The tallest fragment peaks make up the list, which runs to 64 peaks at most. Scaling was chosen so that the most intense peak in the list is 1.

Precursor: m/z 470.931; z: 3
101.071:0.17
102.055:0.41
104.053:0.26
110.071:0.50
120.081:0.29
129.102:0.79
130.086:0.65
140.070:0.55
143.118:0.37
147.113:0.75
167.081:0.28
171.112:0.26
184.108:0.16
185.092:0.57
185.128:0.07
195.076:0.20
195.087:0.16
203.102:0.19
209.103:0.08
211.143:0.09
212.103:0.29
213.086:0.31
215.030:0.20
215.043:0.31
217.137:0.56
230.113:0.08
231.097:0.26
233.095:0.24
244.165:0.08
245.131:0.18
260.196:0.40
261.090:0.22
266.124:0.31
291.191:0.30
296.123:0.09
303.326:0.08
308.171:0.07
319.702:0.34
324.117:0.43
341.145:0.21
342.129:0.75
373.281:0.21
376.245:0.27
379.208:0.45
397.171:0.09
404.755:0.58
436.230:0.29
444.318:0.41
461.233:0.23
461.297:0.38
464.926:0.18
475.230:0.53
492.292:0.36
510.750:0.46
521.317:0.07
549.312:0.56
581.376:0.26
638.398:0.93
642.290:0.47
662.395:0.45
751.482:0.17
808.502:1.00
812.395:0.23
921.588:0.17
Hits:
- QTEMLGLGHAILK (0.99)
Monoisotopic mass: 1409.7701 Da
Explained intensity: 75%
Fragment annotation: 147.11 (y1) | 260.20 (y2) | 373.28 (y3) | 444.32 (y4) | 581.38 (y5) | 291.19 (y5(2+)) | 638.40 (y6) | 319.70 (y6(2+)) | 751.48 (y7) | 376.25 (y7(2+)) | 808.50 (y8) | 404.76 (y8(2+)) | 921.59 (y9) | 461.30 (y9(2+)) | 230.11 (b2) | 129.10 (y1-18) | 130.09 (y1-17) | 212.10 (b2-18) | 213.09 (b2-17) | 341.15 (b3-18) | 342.13 (b3-17) | 642.29 (b6-18) | 812.40 (b8-18) | 475.23 (b9-18(2+)) | 510.75 (b10-18(2+)) | 101.07 (a1) | 464.93 (precursor-18(3+)) | 143.12 (int(LG-28)) | 171.11 (int(LG)) | 185.13 (int(AI)) | 195.09 (int(GH)) | 203.10 (int(TE-28)) | 209.10 (int(HA)) | 217.14 (int(ML-28)) | 231.10 (int(TE)) | 233.10 (int(EM-28)) | 245.13 (int(ML)) | 261.09 (int(EM)) | 266.12 (int(GHA)) | 308.17 (int(LGH)) | 379.21 (int(LGHA)) | 102.06 (immonium E) | 104.05 (immonium M) | 110.07 (immonium H)

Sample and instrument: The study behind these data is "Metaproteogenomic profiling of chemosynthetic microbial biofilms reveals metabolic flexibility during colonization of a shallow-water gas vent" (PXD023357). Sample details: organism: microbial mat metagenome (Epsilon- and Gammaproteobacteria); material: filamentous microbial biofilm; setting: shallow-water marine gas vent, about 3 m depth; extract: total protein, Laemmli buffer and urea, in-gel trypsin digest; method: label-free nanoLC-MS/MS, C18, Q Exactive HF, data-dependent acquisition. Protease for the digest: trypsin.